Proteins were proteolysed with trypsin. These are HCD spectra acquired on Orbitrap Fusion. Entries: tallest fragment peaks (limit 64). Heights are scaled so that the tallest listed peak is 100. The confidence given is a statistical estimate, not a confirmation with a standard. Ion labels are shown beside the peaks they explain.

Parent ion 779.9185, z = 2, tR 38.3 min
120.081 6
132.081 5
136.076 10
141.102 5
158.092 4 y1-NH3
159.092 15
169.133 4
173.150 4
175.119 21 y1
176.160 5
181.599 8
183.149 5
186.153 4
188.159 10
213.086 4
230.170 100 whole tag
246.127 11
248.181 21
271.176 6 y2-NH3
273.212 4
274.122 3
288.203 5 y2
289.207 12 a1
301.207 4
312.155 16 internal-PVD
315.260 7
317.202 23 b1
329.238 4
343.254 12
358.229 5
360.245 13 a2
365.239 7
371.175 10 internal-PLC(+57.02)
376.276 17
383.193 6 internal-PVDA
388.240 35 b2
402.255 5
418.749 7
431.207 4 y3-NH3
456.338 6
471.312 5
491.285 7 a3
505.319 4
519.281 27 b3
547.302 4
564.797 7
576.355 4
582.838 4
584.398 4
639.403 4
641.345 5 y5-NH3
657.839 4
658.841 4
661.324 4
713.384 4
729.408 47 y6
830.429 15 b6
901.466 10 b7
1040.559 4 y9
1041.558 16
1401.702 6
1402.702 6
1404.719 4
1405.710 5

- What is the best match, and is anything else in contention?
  {"(+229.16)-SAMPVDAPLC(+57.02)LR": "high, 99%"}